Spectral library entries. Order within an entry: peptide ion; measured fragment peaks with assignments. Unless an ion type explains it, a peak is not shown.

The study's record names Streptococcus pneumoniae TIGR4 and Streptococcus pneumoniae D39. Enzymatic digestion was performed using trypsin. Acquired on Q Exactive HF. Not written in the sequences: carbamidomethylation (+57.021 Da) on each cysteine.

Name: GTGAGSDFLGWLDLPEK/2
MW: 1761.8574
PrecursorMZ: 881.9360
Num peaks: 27
130.086 7 y1-NH3
131.082 6 a2
141.066 20 b2-H2O
147.113 14 y1
159.074 5 b2
198.087 30 b3-H2O
199.107 11 PE-CO internal
216.099 9 b3
227.103 20 PE internal
244.107 9 GW internal
258.145 12 y2-H2O
276.152 7 y2
340.187 5 LPE internal
355.199 7 y3-H2O
357.194 6 LGW internal
373.209 100 y3
407.155 5 GSDF internal
413.175 5 b6-H2O
415.199 6 WLD internal
472.220 11 GWLD internal
486.296 34 y4
601.321 19 y5
714.396 17 y6
900.468 9 y7
957.508 30 y8
1070.576 14 y9
1332.682 8 y11
Conf.: 0.99

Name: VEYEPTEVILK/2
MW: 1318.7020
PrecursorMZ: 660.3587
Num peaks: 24
102.055 18 Imm-E
129.102 15 y1-H2O
130.085 10 y1-NH3
136.076 69 Imm-Y
147.113 15 y1
199.107 9 PT internal
201.124 89 a2
229.118 100 b2
260.195 13 y2
265.116 35 EY-CO internal
293.113 25 EY internal
310.139 12 EPT-H2O internal
328.151 19 EPT internal
330.164 8 TEV internal
373.280 17 y3
392.177 14 b3
400.251 25 y7++
427.218 52 PTEV internal
472.345 14 y4
540.300 24 PTEVI internal
702.434 10 y6
799.490 69 y7
947.445 6 b8
1091.600 10 y9
Conf.: 0.99

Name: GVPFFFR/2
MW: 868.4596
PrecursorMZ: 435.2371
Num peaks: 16
70.066 100 Imm-P
72.081 22 Imm-V
120.081 13 Imm-F
129.102 55 a2
157.096 7 b2
175.119 17 y1
267.149 7 FF-CO internal
295.144 7 FF internal
305.158 10 y2-NH3
322.185 7 y2
357.189 13 y5++
392.192 3 PFF internal
452.232 4 y3-NH3
469.255 43 y3
616.321 42 y4
713.369 7 y5
Conf.: 0.99

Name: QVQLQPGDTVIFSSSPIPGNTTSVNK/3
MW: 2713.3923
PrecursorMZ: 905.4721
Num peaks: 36
200.139 9 a2
228.133 5 b2
235.105 4 FS internal
242.150 6 QL internal
261.156 12 y2
269.125 9 PGN internal
270.109 14 PGD internal
338.181 5 b3-H2O
339.167 31 b3-NH3
356.189 11 b3
447.257 10 y4
451.259 4 b4-H2O
452.243 17 b4-NH3
459.238 13 y9++
469.271 11 b4
471.221 6 PGNTT internal
548.303 11 y5
579.328 18 b5-H2O
580.308 12 b5-NH3
583.305 14 PGDTVI internal
597.338 24 b5
649.339 5 y6
820.422 6 y8
899.470 6 parent-H2O+++
900.452 8 y9-NH3
917.470 100 y9
949.462 12 b9-H2O
950.453 5 b9-NH3
967.477 9 b9
1048.529 8 b10-H2O
1049.512 9 b10-NH3
1066.541 14 b10
1127.607 42 y11
1179.630 6 b11
1214.628 9 y12
1301.694 4 y13
Conf.: 0.99

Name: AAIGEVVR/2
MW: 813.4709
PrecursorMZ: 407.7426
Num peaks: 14
72.081 5 Imm-V
86.097 100 Imm-L/I
115.087 27 a2
143.081 16 b2
158.093 4 y1-NH3
169.062 4 GE-H2O internal
175.119 21 y1
187.072 3 GE internal
257.161 9 y2-NH3
274.188 6 y2
286.139 9 GEV internal
356.226 3 y3-NH3
373.257 13 y3
502.299 6 y4
Conf.: 0.99